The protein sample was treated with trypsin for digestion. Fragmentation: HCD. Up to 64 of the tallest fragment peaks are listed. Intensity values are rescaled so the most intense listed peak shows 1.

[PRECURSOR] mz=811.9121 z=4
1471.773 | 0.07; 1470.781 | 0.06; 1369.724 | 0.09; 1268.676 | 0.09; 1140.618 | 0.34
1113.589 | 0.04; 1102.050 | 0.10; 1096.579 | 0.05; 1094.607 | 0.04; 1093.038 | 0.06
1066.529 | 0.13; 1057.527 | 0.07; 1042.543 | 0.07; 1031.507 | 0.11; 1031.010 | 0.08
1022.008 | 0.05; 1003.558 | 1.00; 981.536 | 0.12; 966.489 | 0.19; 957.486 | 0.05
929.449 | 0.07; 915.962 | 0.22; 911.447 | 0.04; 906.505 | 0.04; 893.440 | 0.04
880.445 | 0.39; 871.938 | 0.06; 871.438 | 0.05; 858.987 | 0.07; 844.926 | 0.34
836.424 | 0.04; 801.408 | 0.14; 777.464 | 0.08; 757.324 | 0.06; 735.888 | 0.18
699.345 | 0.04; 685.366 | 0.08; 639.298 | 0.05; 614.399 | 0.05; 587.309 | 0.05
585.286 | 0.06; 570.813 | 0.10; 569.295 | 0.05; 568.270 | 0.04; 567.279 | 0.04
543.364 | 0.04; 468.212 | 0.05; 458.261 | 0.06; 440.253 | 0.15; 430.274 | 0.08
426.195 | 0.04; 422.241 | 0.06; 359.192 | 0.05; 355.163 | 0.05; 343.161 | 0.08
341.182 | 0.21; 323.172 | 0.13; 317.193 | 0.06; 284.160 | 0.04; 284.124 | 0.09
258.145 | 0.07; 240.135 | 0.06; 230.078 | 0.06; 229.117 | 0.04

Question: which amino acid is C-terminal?
It is arginine (R).

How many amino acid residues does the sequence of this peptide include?
It contains 31 residues.

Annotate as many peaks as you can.
229.117 is VE internal, 230.078 is DN internal, 240.135 is b3-H2O, 258.145 is b3, 317.193 is y3, 341.182 is b4-H2O, 343.161 is LDN internal, 359.192 is b4, 430.274 is y4, 440.253 is b5-H2O, 458.261 is b5, 543.364 is y5, 569.295 is b6-H2O, 570.813 is y10++, 587.309 is b6, 614.399 is y6, 685.366 is y12++, 735.888 is y13++, 777.464 is y7, 801.408 is y14++, 844.926 is y15++, 871.438 is y16-H2O++, 871.938 is y16-NH3++, 880.445 is y16++, 906.505 is y8, 911.447 is b9-H2O, 915.962 is y17++, 929.449 is b9, 957.486 is y18-H2O++, 966.489 is y18++, 1003.558 is y9, 1022.008 is y19-H2O++, 1031.010 is y19++, 1031.507 is y19++ M+1, 1042.543 is b10, 1057.527 is y20-H2O++, 1066.529 is y20++, 1093.038 is y21-H2O++, 1102.050 is y21++, 1113.589 is b11, 1140.618 is y10, 1268.676 is y11, 1369.724 is y12, 1470.781 is y13, 1471.773 is y13 M+1

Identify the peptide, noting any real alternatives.
GVTTVELDNLAAETAASMTTQHPEYALLAAR
Estimated confidence: 0.99

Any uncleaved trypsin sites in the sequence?
Missed cleavages: none.

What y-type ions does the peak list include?
y3, y4, y5, y6, y7, y8, y9, y10, y11, y12, y13, y14, y15, y16, y17, y18, y19, y20 and y21.

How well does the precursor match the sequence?
The computed m/z is 811.9093; the error is therefore +3.4 ppm.

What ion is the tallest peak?
m/z 1003.558 is assigned as y9, that is, the last 9 residues (PEYALLAAR), charge 1+.